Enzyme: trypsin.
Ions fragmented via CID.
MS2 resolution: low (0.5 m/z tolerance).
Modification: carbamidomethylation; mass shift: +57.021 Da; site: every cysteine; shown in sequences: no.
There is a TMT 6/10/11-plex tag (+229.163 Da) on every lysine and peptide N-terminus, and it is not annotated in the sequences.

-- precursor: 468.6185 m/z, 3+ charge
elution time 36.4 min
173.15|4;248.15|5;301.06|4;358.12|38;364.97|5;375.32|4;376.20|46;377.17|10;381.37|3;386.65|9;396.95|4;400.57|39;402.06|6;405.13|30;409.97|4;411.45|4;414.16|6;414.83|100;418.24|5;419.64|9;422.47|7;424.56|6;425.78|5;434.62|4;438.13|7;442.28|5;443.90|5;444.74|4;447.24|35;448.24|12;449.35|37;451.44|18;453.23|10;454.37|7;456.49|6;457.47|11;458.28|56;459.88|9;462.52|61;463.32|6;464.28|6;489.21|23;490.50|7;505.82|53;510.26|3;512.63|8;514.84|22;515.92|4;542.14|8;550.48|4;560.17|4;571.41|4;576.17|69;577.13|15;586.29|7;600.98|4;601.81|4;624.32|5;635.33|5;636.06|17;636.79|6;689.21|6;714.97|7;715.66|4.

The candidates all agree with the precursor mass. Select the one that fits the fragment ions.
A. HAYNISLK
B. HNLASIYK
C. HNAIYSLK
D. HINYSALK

A (HAYNISLK).

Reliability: very strong, 98%
Peak annotations:
358.12	b4^2 or y1-18
376.20	y1
377.17	y1 isotope
414.83	b5^2
438.13	b2
449.35	b6-18^2
458.28	b6^2
462.52	p-18^3
489.21	y2
505.82	b7-18^2
514.84	b7^2
576.17	y3
577.13	y3 isotope